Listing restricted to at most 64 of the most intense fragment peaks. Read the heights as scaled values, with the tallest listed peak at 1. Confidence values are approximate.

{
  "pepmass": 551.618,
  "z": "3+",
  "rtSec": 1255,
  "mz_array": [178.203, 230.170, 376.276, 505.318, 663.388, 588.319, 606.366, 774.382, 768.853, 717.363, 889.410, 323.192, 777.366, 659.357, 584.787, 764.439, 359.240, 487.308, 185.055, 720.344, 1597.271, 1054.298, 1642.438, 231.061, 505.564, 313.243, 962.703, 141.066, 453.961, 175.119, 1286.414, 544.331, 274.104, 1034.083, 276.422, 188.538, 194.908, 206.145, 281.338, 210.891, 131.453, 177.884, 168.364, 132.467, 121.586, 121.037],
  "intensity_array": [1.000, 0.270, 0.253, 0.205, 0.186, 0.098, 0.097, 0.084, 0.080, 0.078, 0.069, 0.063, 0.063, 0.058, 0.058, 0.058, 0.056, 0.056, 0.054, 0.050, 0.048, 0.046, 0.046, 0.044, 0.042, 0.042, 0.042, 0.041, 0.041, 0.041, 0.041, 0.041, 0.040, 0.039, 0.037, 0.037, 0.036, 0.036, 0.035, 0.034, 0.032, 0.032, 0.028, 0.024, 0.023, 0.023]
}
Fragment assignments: 376.28 y1, 505.32 y2, 606.37 y3, 663.39 y4, 764.44 y5, 231.06 b2, 588.32 b3, 717.36 b4, 774.38 b5, 889.41 b6, 487.31 y2-18, 323.19 y4-18^2, 274.10 GDT internal, 544.33 K[TMT6plex]EG internal, 659.36 DK[TMT6plex]EG internal, 230.17 whole tag
ID: DDK[TMT6plex]EGDTGTEK[TMT6plex], 0.99
Mods: a TMT 6/10/11-plex tag on K3 and a TMT 6/10/11-plex tag on K11
Molecular formula: C62[13C]8H115N15[15N]2O28
Share of listed intensity explained: 43%
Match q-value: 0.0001
Neutral mass: 1651.832 Da

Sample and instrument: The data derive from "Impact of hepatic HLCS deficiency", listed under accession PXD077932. Source species: Mus musculus. Sample conditions: run type: fraction series; material: liver; genotype: Hlcs floxed; time: 24 h fasted; tmt mix: eGFP-injected control and iCre-injected Hlcs liver knockout; fraction: 15. Protease used: trypsin. Spectra were acquired by HCD fragmentation; the instrument was Orbitrap Fusion Lumos.